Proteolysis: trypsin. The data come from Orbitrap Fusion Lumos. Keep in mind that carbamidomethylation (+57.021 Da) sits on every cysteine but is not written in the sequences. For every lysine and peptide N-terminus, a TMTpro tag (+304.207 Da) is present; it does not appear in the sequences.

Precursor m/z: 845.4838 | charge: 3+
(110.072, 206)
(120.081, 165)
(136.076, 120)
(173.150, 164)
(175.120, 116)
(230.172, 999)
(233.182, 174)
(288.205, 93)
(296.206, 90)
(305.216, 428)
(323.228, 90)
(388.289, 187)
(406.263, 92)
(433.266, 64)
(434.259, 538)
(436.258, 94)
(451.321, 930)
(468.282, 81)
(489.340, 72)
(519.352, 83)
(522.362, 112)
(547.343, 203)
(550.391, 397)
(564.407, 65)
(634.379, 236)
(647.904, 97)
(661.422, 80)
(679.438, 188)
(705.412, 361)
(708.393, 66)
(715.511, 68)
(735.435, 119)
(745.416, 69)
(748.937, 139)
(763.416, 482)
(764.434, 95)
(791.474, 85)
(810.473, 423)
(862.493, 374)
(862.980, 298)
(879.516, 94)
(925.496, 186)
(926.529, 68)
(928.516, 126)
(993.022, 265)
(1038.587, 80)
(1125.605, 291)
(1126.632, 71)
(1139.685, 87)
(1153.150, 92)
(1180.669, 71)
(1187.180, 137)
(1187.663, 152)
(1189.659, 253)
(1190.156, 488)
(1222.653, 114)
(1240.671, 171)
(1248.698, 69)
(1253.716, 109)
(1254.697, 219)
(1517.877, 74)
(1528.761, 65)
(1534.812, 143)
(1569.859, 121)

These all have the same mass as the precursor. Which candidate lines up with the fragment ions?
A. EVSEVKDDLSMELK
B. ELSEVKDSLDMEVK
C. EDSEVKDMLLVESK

Choice B (ELSEVKDSLDMEVK).

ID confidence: 99%
Matched peaks:
305.22,cleaved tag
406.26,a1
434.26,b1
451.32,y1
519.35,a2
547.34,b2
550.39,y2
634.38,b3
647.90,b6^2
661.42,y3-18
679.44,y3
705.41,b7^2
745.42,b4-18
748.94,b8^2
763.42,b4
810.47,y4
862.49,b5
862.98,b10^2
925.50,y5
928.52,b11^2
993.02,b12^2
1038.59,y6
1125.61,y7
1222.65,y8-18